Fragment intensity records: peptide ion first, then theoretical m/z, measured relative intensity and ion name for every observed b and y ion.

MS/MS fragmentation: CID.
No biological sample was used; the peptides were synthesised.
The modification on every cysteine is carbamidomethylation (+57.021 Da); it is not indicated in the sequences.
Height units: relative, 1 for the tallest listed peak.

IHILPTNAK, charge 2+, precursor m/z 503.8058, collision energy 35
251.150: 0.510 [b2]
364.234: 0.340 [b3]
447.264: 0.390 [y8(2+)]
477.318: 0.130 [b4]
530.293: 0.240 [y5]
643.377: 0.390 [y6]
756.461: 1.000 [y7]
789.462: 0.010 [b7]
860.499: 0.020 [b8]

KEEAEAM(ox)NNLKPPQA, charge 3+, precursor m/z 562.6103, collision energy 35
258.145: 0.019 [b2]
315.166: 0.037 [y3]
327.203: 0.019 [y6(2+)]
329.656: 0.037 [b6(2+)]
384.224: 0.019 [y7(2+)]
387.187: 0.037 [b3]
403.173: 0.148 [b7(2+)]
412.219: 0.574 [y4]
441.246: 0.148 [y8(2+)]
458.225: 0.093 [b4]
460.195: 0.111 [b8(2+)]
514.763: 0.093 [y9(2+)]
517.216: 0.611 [b9(2+)]
540.314: 1.000 [y5]
550.282: 0.148 [y10(2+)]
573.758: 0.574 [b10(2+)]
587.267: 0.241 [b5]
614.803: 0.019 [y11(2+)]
637.806: 0.630 [b11(2+)]
650.322: 0.037 [y12(2+)]
653.398: 0.463 [y6]
658.304: 0.148 [b6]
686.332: 0.148 [b12(2+)]
714.843: 0.037 [y13(2+)]
734.859: 0.167 [b13(2+)]
767.441: 0.074 [y7]
779.364: 0.056 [y14(2+)]
798.888: 0.852 [b14(2+)]
805.340: 0.167 [b7]
881.484: 0.093 [y8]
919.383: 0.056 [b8]
1028.519: 0.019 [y9]
1033.426: 0.037 [b9]
1146.510: 0.130 [b10]

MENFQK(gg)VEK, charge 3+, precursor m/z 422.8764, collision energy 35
147.113: 0.200 [y1]
188.116: 0.080 [y3(2+)]
261.090: 0.310 [b2]
276.155: 0.380 [y2]
309.184: 0.120 [y4(2+)]
373.214: 0.180 [y5(2+)]
375.224: 0.940 [y3]
446.748: 0.310 [y6(2+)]
503.769: 0.980 [y7(2+)]
522.202: 0.270 [b4]
560.758: 0.180 [b8(2+)]
568.291: 1.000 [y8(2+)]
617.362: 0.680 [y4]
650.260: 0.210 [b5]
745.420: 0.100 [y5]
892.489: 0.050 [y6]
991.467: 0.010 [b7]

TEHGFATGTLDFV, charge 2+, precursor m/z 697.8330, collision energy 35
265.155: 0.194 [y2]
368.156: 0.028 [b3]
380.182: 0.056 [y3]
425.178: 0.014 [b4]
493.266: 0.069 [y4]
508.246: 0.028 [b10(2+)]
565.759: 0.486 [b11(2+)]
572.246: 0.153 [b5]
582.788: 0.097 [y11(2+)]
594.313: 0.264 [y5]
639.293: 1.000 [b12(2+)]
643.283: 0.319 [b6]
647.309: 0.028 [y12(2+)]
651.335: 0.111 [y6]
744.331: 0.167 [b7]
752.383: 0.194 [y7]
801.353: 0.069 [b8]
823.420: 0.097 [y8]
902.400: 0.250 [b9]
1015.484: 0.333 [b10]
1027.510: 0.014 [y10]
1130.511: 0.667 [b11]
1164.568: 0.056 [y11]
1277.580: 0.042 [b12]

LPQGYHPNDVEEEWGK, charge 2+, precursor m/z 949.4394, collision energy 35
390.214: 0.130 [y3]
396.224: 0.020 [b4]
519.256: 0.090 [y4]
559.287: 0.050 [b5]
601.770: 0.010 [y10(2+)]
648.299: 0.100 [y5]
670.299: 0.040 [y11(2+)]
690.315: 0.030 [b12(2+)]
696.346: 0.440 [b6]
751.831: 0.010 [y12(2+)]
754.836: 0.070 [b13(2+)]
777.341: 0.090 [y6]
780.342: 0.420 [y13(2+)]
793.399: 0.020 [b7]
844.371: 0.130 [y14(2+)]
847.876: 0.070 [b14(2+)]
876.410: 0.380 [y7]
892.897: 0.370 [y15(2+)]
907.442: 0.040 [b8]
991.437: 0.050 [y8]
1022.469: 0.210 [b9]
1105.480: 0.060 [y9]
1121.537: 0.100 [b10]
1202.532: 1.000 [y10]
1250.580: 0.130 [b11]
1339.591: 0.310 [y11]
1379.623: 0.140 [b12]
1502.655: 0.050 [y12]
1508.665: 0.300 [b13]
1559.676: 0.380 [y13]
1687.735: 0.010 [y14]
1694.745: 0.140 [b14]
1751.766: 0.040 [b15]

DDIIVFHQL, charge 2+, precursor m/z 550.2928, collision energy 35
231.061: 0.040 [b2]
260.160: 0.060 [y2]
344.145: 0.530 [b3]
378.724: 0.020 [y6(2+)]
397.219: 0.240 [y3]
420.716: 0.010 [b7(2+)]
435.266: 0.090 [y7(2+)]
457.229: 0.720 [b4]
484.745: 0.310 [b8(2+)]
492.779: 0.030 [y8(2+)]
544.288: 0.160 [y4]
556.298: 0.060 [b5]
643.356: 1.000 [y5]
703.366: 0.240 [b6]
756.440: 0.690 [y6]
840.425: 0.090 [b7]
869.524: 0.080 [y7]
968.484: 0.070 [b8]

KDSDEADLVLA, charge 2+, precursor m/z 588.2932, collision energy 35
203.139: 0.120 [y2]
302.207: 0.010 [y3]
415.292: 0.020 [y4]
437.693: 0.020 [b8(2+)]
487.227: 0.280 [b9(2+)]
530.318: 0.120 [y5]
543.769: 1.000 [b10(2+)]
575.231: 0.020 [b5]
646.268: 0.020 [b6]
761.295: 0.020 [b7]
845.425: 0.030 [y8]
874.379: 0.070 [b8]
973.447: 0.660 [b9]
1047.484: 0.020 [y10]

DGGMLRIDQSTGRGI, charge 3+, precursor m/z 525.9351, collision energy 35
230.077: 0.143 [b3]
315.655: 0.029 [b6(2+)]
359.696: 0.057 [y7(2+)]
361.118: 0.143 [b4]
402.246: 0.286 [y4]
417.209: 0.029 [y8(2+)]
429.711: 0.086 [b8(2+)]
474.202: 0.114 [b5]
493.740: 0.314 [b9(2+)]
503.294: 0.314 [y5]
537.256: 0.086 [b10(2+)]
551.802: 0.343 [y10(2+)]
587.780: 0.057 [b11(2+)]
590.326: 0.343 [y6]
608.344: 1.000 [y11(2+)]
630.303: 0.057 [b6]
673.864: 0.143 [y12(2+)]
694.341: 0.057 [b13(2+)]
702.375: 0.286 [y13(2+)]
718.384: 0.086 [y7]
722.852: 0.057 [b14(2+)]
743.387: 0.029 [b7]
858.414: 0.057 [b8]

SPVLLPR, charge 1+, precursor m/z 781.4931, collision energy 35
272.172: 0.390 [y2]
284.160: 0.450 [b3]
385.256: 0.190 [y3]
397.245: 1.000 [b4]
498.340: 0.280 [y4]
510.329: 0.980 [b5]
597.408: 0.310 [y5]
607.381: 0.090 [b6]
694.461: 0.130 [y6]

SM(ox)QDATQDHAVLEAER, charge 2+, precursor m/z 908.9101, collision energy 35
304.162: 0.055 [y2]
363.133: 0.022 [b3]
375.199: 0.374 [y3]
462.749: 0.033 [y8(2+)]
478.160: 0.198 [b4]
504.241: 0.505 [y4]
515.698: 0.044 [b9(2+)]
520.262: 0.077 [y9(2+)]
549.197: 0.088 [b5]
551.217: 0.022 [b10(2+)]
584.291: 0.033 [y10(2+)]
600.751: 0.033 [b11(2+)]
617.325: 1.000 [y5]
634.815: 0.121 [y11(2+)]
650.245: 0.077 [b6]
657.293: 0.088 [b12(2+)]
670.334: 0.593 [y12(2+)]
716.394: 0.692 [y6]
721.814: 0.033 [b13(2+)]
727.847: 0.275 [y13(2+)]
757.333: 0.033 [b14(2+)]
778.304: 0.055 [b7]
787.431: 0.648 [y7]
791.876: 0.385 [y14(2+)]
821.854: 0.022 [b15(2+)]
865.394: 0.319 [y15(2+)]
893.331: 0.132 [b8]
924.490: 0.934 [y8]
1030.389: 0.209 [b9]
1039.517: 0.769 [y9]
1101.427: 0.297 [b10]
1167.575: 0.615 [y10]
1200.495: 0.659 [b11]
1268.623: 0.659 [y11]
1313.579: 0.308 [b12]
1339.660: 0.593 [y12]
1442.622: 0.330 [b13]
1454.687: 0.187 [y13]
1513.659: 0.077 [b14]
1582.746: 0.044 [y14]
1642.701: 0.165 [b15]